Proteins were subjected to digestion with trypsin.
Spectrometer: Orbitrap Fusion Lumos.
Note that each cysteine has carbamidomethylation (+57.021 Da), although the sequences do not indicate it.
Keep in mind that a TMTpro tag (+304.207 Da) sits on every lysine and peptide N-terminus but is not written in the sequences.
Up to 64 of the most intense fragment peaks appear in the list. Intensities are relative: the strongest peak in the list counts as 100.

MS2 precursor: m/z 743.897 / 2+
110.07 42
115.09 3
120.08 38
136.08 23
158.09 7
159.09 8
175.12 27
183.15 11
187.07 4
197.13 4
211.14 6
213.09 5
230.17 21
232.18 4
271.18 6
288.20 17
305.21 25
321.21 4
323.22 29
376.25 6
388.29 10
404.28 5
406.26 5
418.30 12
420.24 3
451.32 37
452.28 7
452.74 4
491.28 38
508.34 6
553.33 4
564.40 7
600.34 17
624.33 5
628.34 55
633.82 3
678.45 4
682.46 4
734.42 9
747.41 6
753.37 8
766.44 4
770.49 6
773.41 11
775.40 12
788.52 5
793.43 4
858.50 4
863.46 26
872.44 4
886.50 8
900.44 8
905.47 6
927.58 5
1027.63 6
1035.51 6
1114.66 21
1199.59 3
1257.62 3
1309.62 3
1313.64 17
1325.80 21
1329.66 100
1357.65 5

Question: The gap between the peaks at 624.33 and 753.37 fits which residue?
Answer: The spacing comes out at 129.04. That corresponds to glutamate (E), residue mass 129.04.

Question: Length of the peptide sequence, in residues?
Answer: The peptide is 10 residues long.

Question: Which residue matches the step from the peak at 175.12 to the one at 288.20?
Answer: The spacing of 113.08 matches leucine or isoleucine (L/I), whose residue mass is 113.08.

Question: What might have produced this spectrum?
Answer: FGDEFLGELR (prob. 0.99)

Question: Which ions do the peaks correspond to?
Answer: imm F 120.08 | y1-NH3 158.09 | y1 175.12 | y2-NH3 271.18 | y2 288.20 | tag ion 305.21 | b1 452.28 | b3 624.33 | y6 734.42 | b4 753.37 | y7 863.46 | a5 872.44 | b5 900.44 | y9 1035.51 | b8 1199.59

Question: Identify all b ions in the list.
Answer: b1, b3, b4, b5 and b8.

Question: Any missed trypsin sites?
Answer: None were missed.